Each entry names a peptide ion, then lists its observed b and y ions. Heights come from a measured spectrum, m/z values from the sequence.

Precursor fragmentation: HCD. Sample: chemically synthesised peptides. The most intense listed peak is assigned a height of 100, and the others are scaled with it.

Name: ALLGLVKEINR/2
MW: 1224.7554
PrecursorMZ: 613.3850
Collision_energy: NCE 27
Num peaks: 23
175.119 7 y1
185.128 29 b2
289.162 5 y2
298.213 7 b3
355.234 23 b4
379.730 2 y6 2+
402.246 9 y3
436.272 6 y7 2+
464.782 46 y8 2+
468.318 17 b5
521.324 100 y9 2+
531.289 25 y4
567.386 11 b6
577.866 19 y10 2+
659.383 50 y5
695.481 2 b7
758.452 47 y6
824.524 6 b8
871.536 11 y7
928.557 45 y8
937.608 3 b9
1041.641 19 y9
1051.651 3 b10

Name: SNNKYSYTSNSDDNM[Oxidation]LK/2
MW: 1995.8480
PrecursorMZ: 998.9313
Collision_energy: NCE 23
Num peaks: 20
444.220 63 b4
521.275 100 y4
607.283 82 b5
636.302 70 y5
694.315 49 b6
838.361 20 y7
841.372 45 y14 2+
857.379 51 b7
898.394 24 y15 2+
925.879 20 b16 2+
952.404 14 y8
958.427 72 b8
1039.436 68 y9
1045.458 13 b9
1140.484 71 y10
1303.547 24 y11
1361.560 42 b12
1390.579 85 y12
1476.587 47 b13
1553.642 74 y13

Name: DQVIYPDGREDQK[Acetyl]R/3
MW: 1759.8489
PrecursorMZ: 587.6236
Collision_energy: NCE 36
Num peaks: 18
175.119 12 y1
244.093 90 b2
343.161 21 b3
345.224 3 y2
456.245 3 b4
465.741 93 y7 2+
473.283 26 y3
523.255 5 y8 2+
571.781 50 y9 2+
588.310 6 y4
644.794 12 b11 2+
653.313 80 y10 2+
709.855 100 y11 2+
717.353 6 y5
759.389 74 y12 2+
1045.502 6 y8
1142.555 2 y9
1288.580 3 b11